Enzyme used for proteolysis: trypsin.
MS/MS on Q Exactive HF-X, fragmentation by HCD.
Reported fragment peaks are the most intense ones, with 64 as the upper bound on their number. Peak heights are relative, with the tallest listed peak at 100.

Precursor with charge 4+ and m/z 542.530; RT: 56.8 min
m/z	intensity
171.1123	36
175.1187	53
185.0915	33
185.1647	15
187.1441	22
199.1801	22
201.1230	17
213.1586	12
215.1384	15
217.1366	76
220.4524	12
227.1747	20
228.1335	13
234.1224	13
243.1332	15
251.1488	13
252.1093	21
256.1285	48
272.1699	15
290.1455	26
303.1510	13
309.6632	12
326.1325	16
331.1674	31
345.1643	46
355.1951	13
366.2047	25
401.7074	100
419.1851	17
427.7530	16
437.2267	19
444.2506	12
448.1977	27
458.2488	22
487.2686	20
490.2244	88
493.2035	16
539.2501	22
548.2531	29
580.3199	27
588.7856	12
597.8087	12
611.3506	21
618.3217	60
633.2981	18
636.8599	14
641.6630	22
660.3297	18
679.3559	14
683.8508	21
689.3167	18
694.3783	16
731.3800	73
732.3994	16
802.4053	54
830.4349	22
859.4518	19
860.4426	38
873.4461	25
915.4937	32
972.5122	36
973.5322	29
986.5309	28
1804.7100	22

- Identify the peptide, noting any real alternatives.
  1. MLHNHFDLSVIELKAEDR: very high

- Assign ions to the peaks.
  {"y1": 175.1187, "a2": 217.1366, "y2": 290.1455, "y5(2+)": 309.6632, "y6(2+)": 366.2047, "y3": 419.1851, "b7(2+)": 448.1977, "y8(2+)": 487.2686, "y4": 490.2244, "b9-H2O(2+)": 539.2501, "b9(2+)": 548.2531, "y10(2+)": 580.3199, "b10-H2O(2+)": 588.7856, "y5": 618.3217, "b5": 633.2981, "y11(2+)": 636.8599, "y16(3+)": 641.6630, "y17(3+)": 679.3559, "y12(2+)": 694.3783, "b14-H2O(2+)": 830.4349, "y7": 860.4426, "y8": 973.5322}

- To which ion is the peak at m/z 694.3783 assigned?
  The peak at m/z 694.3783 is the ion y12(2+), which here means the last 12 residues (DLSVIELKAEDR), charge 2+.

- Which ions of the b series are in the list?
  b5, b7 and b9.